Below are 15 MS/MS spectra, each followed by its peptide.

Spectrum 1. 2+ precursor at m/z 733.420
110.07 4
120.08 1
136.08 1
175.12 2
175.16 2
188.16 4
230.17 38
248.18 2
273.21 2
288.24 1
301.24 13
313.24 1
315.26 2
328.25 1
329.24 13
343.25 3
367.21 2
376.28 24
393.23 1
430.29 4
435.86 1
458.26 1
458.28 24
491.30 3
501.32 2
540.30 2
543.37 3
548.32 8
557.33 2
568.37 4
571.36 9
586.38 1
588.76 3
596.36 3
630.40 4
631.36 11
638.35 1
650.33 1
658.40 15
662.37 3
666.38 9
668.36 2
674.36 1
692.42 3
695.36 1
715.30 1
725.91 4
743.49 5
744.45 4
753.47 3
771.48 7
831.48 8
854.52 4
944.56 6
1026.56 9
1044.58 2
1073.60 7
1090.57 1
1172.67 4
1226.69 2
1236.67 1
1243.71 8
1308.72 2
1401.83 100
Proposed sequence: (+229.16)-VELSLM(+15.99)GDK(+229.16)
Estimated confidence: confident, 99%
Runners-up: none found
Modified residues: a TMT 6/10/11-plex tag on the N-terminus, oxidation on M6 and a TMT 6/10/11-plex tag on K9
Chemical formula: C58[13C]8H114N12[15N]2O20S
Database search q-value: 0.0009
Order taken from the database: none
Matched peaks:
mz,ion
230.17,intact tag
301.24,a1
329.24,b1
376.28,y1
430.29,a2
458.28,b2
491.30,y2
543.37,a3
548.32,y3
571.36,b3
630.40,a4
631.36,y4-CH4SO
658.40,b4
695.36,y4
743.49,a5
744.45,y5-CH4SO
753.47,b5-H2O
771.48,b5
831.48,y6-CH4SO
854.52,b6-CH4SO
944.56,y7-CH4SO
1026.56,b8-CH4SO
1073.60,y8-CH4SO
1090.57,b8

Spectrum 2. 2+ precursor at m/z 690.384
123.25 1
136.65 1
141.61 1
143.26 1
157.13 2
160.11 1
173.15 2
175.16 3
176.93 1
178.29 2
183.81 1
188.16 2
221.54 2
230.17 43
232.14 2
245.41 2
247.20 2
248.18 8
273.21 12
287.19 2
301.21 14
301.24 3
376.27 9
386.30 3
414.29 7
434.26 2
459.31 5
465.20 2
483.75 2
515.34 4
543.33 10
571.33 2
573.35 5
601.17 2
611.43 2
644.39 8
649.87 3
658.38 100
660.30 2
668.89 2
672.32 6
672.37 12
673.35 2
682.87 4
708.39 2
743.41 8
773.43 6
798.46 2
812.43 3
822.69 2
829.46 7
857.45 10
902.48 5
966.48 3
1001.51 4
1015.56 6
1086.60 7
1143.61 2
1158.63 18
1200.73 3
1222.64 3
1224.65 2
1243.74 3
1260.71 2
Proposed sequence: (+229.16)-ALEEANM(+15.99)K(+229.16)
Estimated confidence: confident, 99%
Runners-up: none found
Modified residues: a TMT 6/10/11-plex tag on the N-terminus, oxidation on M7 and a TMT 6/10/11-plex tag on K8
Chemical formula: C53[13C]8H104N12[15N]2O19S
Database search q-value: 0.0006
Order taken from the database: none
Matched peaks:
mz,ion
230.17,intact tag
273.21,a1
301.21,b1
376.27,y1
386.30,a2
414.29,b2
459.31,y2-CH4SO
515.34,a3
543.33,b3
573.35,y3-CH4SO
644.39,y4-CH4SO
658.38,prec-CH4SO^2+
672.37,b4
708.39,y4
743.41,b5
773.43,y5-CH4SO
829.46,a6
857.45,b6
902.48,y6-CH4SO
966.48,y6
1015.56,y7-CH4SO

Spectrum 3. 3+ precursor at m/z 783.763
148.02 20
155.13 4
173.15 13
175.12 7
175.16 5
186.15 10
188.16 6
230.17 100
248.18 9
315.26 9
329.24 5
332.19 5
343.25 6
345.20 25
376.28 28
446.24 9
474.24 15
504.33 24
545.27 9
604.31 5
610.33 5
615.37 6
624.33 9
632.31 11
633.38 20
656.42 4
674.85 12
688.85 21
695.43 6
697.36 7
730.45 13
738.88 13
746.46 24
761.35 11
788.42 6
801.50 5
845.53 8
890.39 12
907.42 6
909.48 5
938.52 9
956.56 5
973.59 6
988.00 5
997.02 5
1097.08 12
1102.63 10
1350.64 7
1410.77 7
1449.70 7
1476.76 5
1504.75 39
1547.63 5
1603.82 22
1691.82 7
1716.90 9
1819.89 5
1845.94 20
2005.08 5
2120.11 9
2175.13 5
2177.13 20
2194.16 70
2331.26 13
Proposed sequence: (+229.16)-DEASEEK(+229.16)EQVLEQK(+229.16)
Estimated confidence: confident, 99%
Runners-up: none found
Modified residues: a TMT 6/10/11-plex tag on the N-terminus, a TMT 6/10/11-plex tag on K7 and a TMT 6/10/11-plex tag on K14
Chemical formula: C92[13C]12H172N21[15N]3O36
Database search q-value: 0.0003
Order taken from the database: none
Matched peaks:
mz,ion
230.17,intact tag
345.20,b1
376.28,y1
446.24,a2
474.24,b2
504.33,y2
545.27,b3
604.31,a4
615.37,y3-H2O
624.33,b7^2+
632.31,b4
633.38,y3
688.85,b8^2+
730.45,y8^2+
746.46,y4
761.35,b5
845.53,y5
890.39,b6
938.52,y12^2+
956.56,y6-NH3
973.59,y6
1102.63,y7
1476.76,a9
1504.75,b9
1603.82,b10
1716.90,b11
1845.94,b12
2005.08,y13

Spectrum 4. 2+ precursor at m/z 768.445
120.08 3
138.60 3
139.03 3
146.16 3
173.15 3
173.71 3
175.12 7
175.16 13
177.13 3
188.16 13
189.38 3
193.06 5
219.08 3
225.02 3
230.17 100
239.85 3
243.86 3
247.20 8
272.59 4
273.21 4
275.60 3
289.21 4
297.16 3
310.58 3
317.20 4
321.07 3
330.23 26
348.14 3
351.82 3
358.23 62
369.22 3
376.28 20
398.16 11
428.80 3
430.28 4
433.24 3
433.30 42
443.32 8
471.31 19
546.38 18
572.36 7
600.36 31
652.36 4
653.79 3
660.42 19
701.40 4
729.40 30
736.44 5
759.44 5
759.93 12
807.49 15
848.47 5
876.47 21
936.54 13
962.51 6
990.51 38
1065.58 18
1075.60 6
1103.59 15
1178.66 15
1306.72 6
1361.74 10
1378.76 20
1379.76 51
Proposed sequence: (+229.16)-QIEEFNIGK(+229.16)
Estimated confidence: confident, 99%
Runners-up: none found
Modified residues: a TMT 6/10/11-plex tag on the N-terminus and a TMT 6/10/11-plex tag on K9
Chemical formula: C64[13C]8H116N14[15N]2O20
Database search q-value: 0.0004
Order taken from the database: none
Matched peaks:
mz,ion
120.08,F immonium
230.17,intact tag
330.23,a1
358.23,b1
376.28,y1
433.30,y2
443.32,a2
471.31,b2
546.38,y3
572.36,a3
600.36,b3
660.42,y4
701.40,a4
729.40,b4
759.44,prec-H2O^2+
759.93,prec-NH3^2+
807.49,y5
848.47,a5
876.47,b5
936.54,y6
962.51,a6
990.51,b6
1065.58,y7
1075.60,a7
1103.59,b7
1178.66,y8

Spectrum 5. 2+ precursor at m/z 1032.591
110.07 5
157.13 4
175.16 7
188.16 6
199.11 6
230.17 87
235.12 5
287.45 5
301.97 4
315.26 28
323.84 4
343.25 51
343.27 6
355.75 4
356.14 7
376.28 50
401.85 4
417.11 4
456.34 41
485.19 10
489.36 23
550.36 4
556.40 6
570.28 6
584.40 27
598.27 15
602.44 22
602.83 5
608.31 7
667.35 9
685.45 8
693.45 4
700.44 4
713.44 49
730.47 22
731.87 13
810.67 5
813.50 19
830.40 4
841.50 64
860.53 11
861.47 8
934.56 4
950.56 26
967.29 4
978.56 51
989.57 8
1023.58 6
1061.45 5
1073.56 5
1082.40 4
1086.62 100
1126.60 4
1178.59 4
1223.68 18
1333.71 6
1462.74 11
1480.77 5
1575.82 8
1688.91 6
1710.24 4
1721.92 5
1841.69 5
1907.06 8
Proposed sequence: (+229.16)-LIQEQHPEEELIK(+229.16)
Estimated confidence: confident, 99%
Runners-up: none found
Modified residues: a TMT 6/10/11-plex tag on the N-terminus and a TMT 6/10/11-plex tag on K13
Chemical formula: C87[13C]8H156N20[15N]2O28
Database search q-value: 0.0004
Order taken from the database: none
Matched peaks:
mz,ion
110.07,H immonium
230.17,intact tag
235.12,int HP
315.26,a1
343.25,b1
356.14,int PEE
376.28,y1
456.34,b2
485.19,int PEEE
489.36,y2
556.40,a3
584.40,b3
598.27,int PEEEL
602.44,y3
602.83,b8^2+
667.35,b9^2+
685.45,a4
713.44,b4
731.87,b10^2+
813.50,a5
841.50,b5
860.53,y5
861.47,y12^2+
950.56,a6
978.56,b6
989.57,y6
1023.58,prec-H2O^2+
1086.62,y7
1223.68,y8
1462.74,b10
1480.77,y10
1575.82,b11
1688.91,b12
1721.92,y12

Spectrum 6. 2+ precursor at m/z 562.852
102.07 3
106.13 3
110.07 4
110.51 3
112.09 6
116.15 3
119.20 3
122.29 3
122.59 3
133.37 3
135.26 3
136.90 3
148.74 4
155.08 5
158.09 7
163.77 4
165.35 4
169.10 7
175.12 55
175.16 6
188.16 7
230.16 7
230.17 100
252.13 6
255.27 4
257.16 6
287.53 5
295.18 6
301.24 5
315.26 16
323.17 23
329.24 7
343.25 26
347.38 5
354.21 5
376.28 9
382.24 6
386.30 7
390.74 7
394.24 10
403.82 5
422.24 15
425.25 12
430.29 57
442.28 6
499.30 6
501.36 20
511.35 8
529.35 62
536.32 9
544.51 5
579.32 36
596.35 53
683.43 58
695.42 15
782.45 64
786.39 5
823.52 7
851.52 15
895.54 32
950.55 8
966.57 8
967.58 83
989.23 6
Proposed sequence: (+229.16)-ISVPGPAVR
Estimated confidence: confident, 99%
Runners-up: none found
Modified residues: a TMT 6/10/11-plex tag on the N-terminus
Chemical formula: C48[13C]4H90N13[15N]O13
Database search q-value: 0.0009
Order taken from the database: P6-A7
Matched peaks:
mz,ion
112.09,R-NH3 immonium
155.08,int PG
158.09,y1-NH3
169.10,int PA
175.12,y1
230.17,intact tag
252.13,int PGP
257.16,y2-NH3
315.26,a1
323.17,int PGPA
343.25,b1
422.24,int PGPAV
425.25,y4-NH3
430.29,b2
442.28,y4
499.30,y5
501.36,a3
511.35,b3-H2O
529.35,b3
579.32,y6-NH3
596.35,y6
683.43,b5
695.42,y7
782.45,y8
823.52,a7
851.52,b7

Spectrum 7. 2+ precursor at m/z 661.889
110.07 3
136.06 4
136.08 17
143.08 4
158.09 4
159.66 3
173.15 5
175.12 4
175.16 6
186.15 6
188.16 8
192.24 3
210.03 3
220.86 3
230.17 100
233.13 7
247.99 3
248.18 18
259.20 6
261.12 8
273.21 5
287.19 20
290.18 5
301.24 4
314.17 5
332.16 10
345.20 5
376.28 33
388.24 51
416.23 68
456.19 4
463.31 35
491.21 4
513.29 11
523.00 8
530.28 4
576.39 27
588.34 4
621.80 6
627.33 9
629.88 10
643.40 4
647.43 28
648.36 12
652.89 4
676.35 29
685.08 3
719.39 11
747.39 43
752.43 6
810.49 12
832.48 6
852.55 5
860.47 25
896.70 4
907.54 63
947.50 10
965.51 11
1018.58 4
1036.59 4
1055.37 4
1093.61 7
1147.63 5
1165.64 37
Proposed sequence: (+229.16)-GEPYALSK(+229.16)
Estimated confidence: confident, 99%
Runners-up: none found
Modified residues: a TMT 6/10/11-plex tag on the N-terminus and a TMT 6/10/11-plex tag on K8
Chemical formula: C55[13C]8H101N11[15N]2O17
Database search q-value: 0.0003
Order taken from the database: none
Matched peaks:
mz,ion
136.08,Y immonium
230.17,intact tag
233.13,int PY-CO
259.20,a1
261.12,int PY
287.19,b1
332.16,int PYA
376.28,y1
388.24,a2
416.23,b2
463.31,y2
513.29,b3
576.39,y3
647.43,y4
648.36,a4
652.89,prec-H2O^2+
676.35,b4
719.39,a5
747.39,b5
810.49,y5
832.48,a6
860.47,b6
907.54,y6
947.50,b7
1018.58,y7-H2O
1036.59,y7

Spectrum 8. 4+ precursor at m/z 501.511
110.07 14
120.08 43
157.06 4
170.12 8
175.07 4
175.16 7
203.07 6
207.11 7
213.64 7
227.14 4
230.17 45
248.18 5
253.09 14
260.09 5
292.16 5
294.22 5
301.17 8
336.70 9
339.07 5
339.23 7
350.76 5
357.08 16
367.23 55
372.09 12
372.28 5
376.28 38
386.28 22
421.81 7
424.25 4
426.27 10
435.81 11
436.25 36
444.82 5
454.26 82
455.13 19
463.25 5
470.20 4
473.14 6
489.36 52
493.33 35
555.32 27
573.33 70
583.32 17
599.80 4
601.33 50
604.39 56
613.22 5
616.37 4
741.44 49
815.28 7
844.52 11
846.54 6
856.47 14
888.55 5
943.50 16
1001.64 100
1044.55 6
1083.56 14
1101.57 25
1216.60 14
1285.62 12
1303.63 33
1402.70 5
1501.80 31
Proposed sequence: (+229.16)-HSFVSDGTSDHDLK(+229.16)
Estimated confidence: confident, 99%
Runners-up: none found
Modified residues: a TMT 6/10/11-plex tag on the N-terminus and a TMT 6/10/11-plex tag on K14
Chemical formula: C81[13C]8H137N21[15N]2O29
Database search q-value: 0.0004
Order taken from the database: none
Matched peaks:
mz,ion
110.07,H immonium
120.08,F immonium
175.07,int SD-CO
203.07,int SD
230.17,intact tag
253.09,int DH
260.09,int SDG
292.16,b3-H2O^2+
301.17,b3^2+
339.23,a1
367.23,b1
376.28,y1
426.27,a2
436.25,b2-H2O
454.26,b2
463.25,y6-H2O^2+
489.36,y2
573.33,a3
583.32,b3-H2O
599.80,y9-H2O^2+
601.33,b3
604.39,y3
741.44,y4
856.47,y5
943.50,y6
1044.55,y7
1083.56,y8-H2O
1101.57,y8
1216.60,y9
1285.62,y10-H2O
1303.63,y10
1402.70,y11

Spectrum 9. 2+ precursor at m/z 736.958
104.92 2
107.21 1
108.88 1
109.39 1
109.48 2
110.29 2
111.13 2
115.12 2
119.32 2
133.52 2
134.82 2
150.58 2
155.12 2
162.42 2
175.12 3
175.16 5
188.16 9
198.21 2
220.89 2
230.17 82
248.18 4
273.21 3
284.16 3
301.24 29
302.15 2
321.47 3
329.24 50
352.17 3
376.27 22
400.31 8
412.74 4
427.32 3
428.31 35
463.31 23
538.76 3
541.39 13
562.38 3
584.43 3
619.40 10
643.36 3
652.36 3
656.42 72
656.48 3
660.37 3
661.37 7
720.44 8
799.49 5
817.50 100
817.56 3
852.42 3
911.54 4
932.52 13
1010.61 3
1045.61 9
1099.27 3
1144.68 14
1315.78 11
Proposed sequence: (+229.16)-VVLDPTGVSK(+229.16)
Estimated confidence: confident, 99%
Runners-up: none found
Modified residues: a TMT 6/10/11-plex tag on the N-terminus and a TMT 6/10/11-plex tag on K10
Chemical formula: C61[13C]8H119N13[15N]2O19
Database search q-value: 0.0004
Order taken from the database: none
Matched peaks:
mz,ion
230.17,intact tag
301.24,a1
329.24,b1
376.27,y1
400.31,a2
428.31,b2
463.31,y2
541.39,b3
562.38,y3
619.40,y4
656.42,b4
720.44,y5
799.49,y6-H2O
817.50,y6
911.54,b7
932.52,y7
1010.61,b8
1045.61,y8
1144.68,y9

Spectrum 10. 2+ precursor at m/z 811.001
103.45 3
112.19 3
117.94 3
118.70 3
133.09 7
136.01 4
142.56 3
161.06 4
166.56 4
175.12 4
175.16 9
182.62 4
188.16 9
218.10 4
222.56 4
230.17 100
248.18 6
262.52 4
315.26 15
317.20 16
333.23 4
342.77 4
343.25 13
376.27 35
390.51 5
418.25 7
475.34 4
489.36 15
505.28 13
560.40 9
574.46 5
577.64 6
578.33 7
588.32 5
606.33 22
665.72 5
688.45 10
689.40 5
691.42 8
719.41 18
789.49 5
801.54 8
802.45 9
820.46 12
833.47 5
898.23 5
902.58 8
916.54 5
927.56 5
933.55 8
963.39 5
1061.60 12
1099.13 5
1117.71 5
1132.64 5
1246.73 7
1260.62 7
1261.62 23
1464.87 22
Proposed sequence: (+229.16)-STSTITLQALK(+229.16)
Estimated confidence: confident, 99%
Runners-up: none found
Modified residues: a TMT 6/10/11-plex tag on the N-terminus and a TMT 6/10/11-plex tag on K11
Chemical formula: C66[13C]8H131N15[15N]2O22
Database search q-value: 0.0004
Order taken from the database: none
Matched peaks:
mz,ion
230.17,intact tag
317.20,b1
376.27,y1
418.25,b2
489.36,y2
505.28,b3
560.40,y3
578.33,a4
588.32,b4-H2O
606.33,b4
688.45,y4
691.42,a5
719.41,b5
801.54,y5
802.45,b6-H2O
820.46,b6
902.58,y6
933.55,b7
1061.60,b8
1132.64,b9

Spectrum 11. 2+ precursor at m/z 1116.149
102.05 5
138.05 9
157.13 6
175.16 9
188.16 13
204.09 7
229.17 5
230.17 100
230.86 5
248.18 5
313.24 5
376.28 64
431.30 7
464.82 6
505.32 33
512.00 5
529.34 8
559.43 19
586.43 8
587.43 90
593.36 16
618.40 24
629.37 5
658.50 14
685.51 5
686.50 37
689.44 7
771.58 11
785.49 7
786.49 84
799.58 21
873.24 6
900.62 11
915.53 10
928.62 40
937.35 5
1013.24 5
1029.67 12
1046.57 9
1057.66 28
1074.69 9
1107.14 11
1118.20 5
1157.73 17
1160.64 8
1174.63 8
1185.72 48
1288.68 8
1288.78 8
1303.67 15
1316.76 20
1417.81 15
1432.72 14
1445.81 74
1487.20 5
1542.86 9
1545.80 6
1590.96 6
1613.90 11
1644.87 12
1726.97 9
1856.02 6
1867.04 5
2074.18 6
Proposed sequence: (+229.16)-K(+229.16)VIEEQMEPALEK(+229.16)
Estimated confidence: confident, 99%
Runners-up: none found
Modified residues: a TMT 6/10/11-plex tag on the N-terminus, a TMT 6/10/11-plex tag on K1 and a TMT 6/10/11-plex tag on K13
Chemical formula: C91[13C]12H174N19[15N]3O29S
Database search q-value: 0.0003
Order taken from the database: none
Matched peaks:
mz,ion
230.17,intact tag
376.28,y1
505.32,y2
559.43,a1
587.43,b1
593.36,b6^2+
618.40,y3
658.50,a2
686.50,b2
689.44,y4
771.58,a3
786.49,y5
799.58,b3
900.62,a4
915.53,y6
928.62,b4
1029.67,a5
1046.57,y7
1057.66,b5
1107.14,prec-H2O^2+
1157.73,a6
1174.63,y8
1185.72,b6
1303.67,y9
1316.76,b7
1417.81,a8
1432.72,y10
1445.81,b8
1542.86,b9
1545.80,y11
1613.90,b10
1644.87,y12
1726.97,b11
1856.02,b12

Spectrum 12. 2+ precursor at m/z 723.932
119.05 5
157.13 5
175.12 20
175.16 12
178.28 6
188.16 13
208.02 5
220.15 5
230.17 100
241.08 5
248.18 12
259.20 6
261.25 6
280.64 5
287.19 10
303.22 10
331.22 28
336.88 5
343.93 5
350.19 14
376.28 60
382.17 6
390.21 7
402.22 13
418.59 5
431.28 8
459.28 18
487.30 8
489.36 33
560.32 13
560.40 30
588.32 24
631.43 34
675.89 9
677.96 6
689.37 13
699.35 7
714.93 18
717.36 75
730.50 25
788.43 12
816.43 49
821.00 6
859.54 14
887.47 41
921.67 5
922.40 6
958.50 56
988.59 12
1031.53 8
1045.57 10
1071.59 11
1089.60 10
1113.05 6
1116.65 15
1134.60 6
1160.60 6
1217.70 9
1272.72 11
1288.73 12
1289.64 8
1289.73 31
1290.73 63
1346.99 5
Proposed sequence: (+229.16)-TQEEVAALK(+229.16)
Estimated confidence: confident, 99%
Runners-up: none found
Modified residues: a TMT 6/10/11-plex tag on the N-terminus and a TMT 6/10/11-plex tag on K9
Chemical formula: C58[13C]8H113N13[15N]2O20
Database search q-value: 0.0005
Order taken from the database: none
Matched peaks:
mz,ion
230.17,intact tag
303.22,a1
331.22,b1
376.28,y1
431.28,a2
459.28,b2
489.36,y2
560.32,a3
560.40,y3
588.32,b3
631.43,y4
689.37,a4
699.35,b4-H2O
714.93,prec-H2O^2+
717.36,b4
730.50,y5
788.43,a5
816.43,b5
859.54,y6
887.47,b6
958.50,b7
988.59,y7
1071.59,b8
1116.65,y8

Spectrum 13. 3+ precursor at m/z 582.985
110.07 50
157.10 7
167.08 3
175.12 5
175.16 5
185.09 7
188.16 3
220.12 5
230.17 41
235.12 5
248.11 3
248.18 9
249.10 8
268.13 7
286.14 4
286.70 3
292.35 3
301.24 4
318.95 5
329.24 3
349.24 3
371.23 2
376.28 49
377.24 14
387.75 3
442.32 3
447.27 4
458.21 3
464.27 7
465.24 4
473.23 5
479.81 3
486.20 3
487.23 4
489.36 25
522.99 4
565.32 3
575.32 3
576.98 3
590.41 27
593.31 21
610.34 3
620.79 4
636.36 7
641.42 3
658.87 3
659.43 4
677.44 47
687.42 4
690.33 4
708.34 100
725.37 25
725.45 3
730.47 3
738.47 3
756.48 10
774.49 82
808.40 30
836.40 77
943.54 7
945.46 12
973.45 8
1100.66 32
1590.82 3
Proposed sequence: (+229.16)-FSEDQHPSTLK(+229.16)
Estimated confidence: confident, 99%
Runners-up: none found
Modified residues: a TMT 6/10/11-plex tag on the N-terminus and a TMT 6/10/11-plex tag on K11
Chemical formula: C72[13C]8H125N17[15N]2O24
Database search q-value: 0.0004
Order taken from the database: none
Matched peaks:
mz,ion
110.07,H immonium
157.10,int PS-CO
167.08,int PS-H2O
185.09,int PS
230.17,intact tag
235.12,int HP
268.13,int PST-H2O
286.14,int PST
286.70,y3-H2O^2+
349.24,a1
376.28,y1
377.24,b1
387.75,y5^2+
447.27,y6-H2O^2+
464.27,b2
487.23,b6^2+
489.36,y2
565.32,a3
576.98,prec-H2O^3+
590.41,y3
593.31,b3
620.79,b9-H2O^2+
659.43,y4-H2O
677.44,y4
690.33,b4-H2O
708.34,b4
756.48,y5-H2O
774.49,y5
808.40,a5
836.40,b5
945.46,a6
973.45,b6

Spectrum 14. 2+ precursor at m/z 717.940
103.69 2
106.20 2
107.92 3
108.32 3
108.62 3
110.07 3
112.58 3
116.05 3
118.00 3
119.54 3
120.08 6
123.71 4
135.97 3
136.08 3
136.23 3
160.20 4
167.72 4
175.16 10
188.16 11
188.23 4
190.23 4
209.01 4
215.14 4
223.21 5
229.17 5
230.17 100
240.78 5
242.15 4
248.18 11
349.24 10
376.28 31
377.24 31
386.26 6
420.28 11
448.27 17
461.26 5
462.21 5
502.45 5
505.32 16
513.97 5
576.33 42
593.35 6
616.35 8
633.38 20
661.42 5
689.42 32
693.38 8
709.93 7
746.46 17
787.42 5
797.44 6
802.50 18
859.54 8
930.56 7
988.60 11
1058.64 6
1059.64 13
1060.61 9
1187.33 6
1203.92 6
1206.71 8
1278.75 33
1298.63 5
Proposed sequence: (+229.16)-FAQLIQEK(+229.16)
Estimated confidence: confident, 99%
Runners-up: none found
Modified residues: a TMT 6/10/11-plex tag on the N-terminus and a TMT 6/10/11-plex tag on K8
Chemical formula: C61[13C]8H113N13[15N]2O17
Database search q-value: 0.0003
Order taken from the database: none
Matched peaks:
mz,ion
120.08,F immonium
230.17,intact tag
242.15,int QL
349.24,a1
376.28,y1
377.24,b1
420.28,a2
448.27,b2
505.32,y2
576.33,b3
616.35,y3-NH3
633.38,y3
661.42,a4
689.42,b4
746.46,y4
802.50,b5
859.54,y5
930.56,b6
1058.64,y7

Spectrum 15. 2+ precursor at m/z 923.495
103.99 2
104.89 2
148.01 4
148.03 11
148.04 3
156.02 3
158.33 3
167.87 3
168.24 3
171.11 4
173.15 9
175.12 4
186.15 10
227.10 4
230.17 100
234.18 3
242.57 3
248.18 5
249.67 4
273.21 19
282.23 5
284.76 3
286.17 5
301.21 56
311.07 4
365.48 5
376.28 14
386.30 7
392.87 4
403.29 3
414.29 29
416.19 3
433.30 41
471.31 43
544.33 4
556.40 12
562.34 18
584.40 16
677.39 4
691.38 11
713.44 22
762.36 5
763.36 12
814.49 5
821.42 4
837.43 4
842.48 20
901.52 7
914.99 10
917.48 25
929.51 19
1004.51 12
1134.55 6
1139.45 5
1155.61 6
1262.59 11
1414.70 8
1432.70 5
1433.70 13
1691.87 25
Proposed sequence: (+229.16)-ALGLEESPEEEGK(+229.16)
Estimated confidence: confident, 99%
Runners-up: none found
Modified residues: a TMT 6/10/11-plex tag on the N-terminus and a TMT 6/10/11-plex tag on K13
Chemical formula: C74[13C]8H134N16[15N]2O29
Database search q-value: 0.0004
Order taken from the database: P8-E9
Matched peaks:
mz,ion
171.11,int LG
227.10,int PE
230.17,intact tag
273.21,a1
301.21,b1
376.28,y1
386.30,a2
414.29,b2
433.30,y2
471.31,b3
544.33,y3-H2O
556.40,a4
562.34,y3
584.40,b4
691.38,y4
713.44,b5
814.49,a6
842.48,b6
901.52,a7
914.99,prec-NH3^2+
917.48,y6
929.51,b7
1004.51,y7
1155.61,b9
1262.59,y9
1414.70,y11-H2O
1432.70,y11

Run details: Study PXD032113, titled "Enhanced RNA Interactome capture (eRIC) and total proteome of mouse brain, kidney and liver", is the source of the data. Sample origin: Mus musculus. The proteins underwent trypsin digestion. Instrument = Orbitrap Fusion Lumos.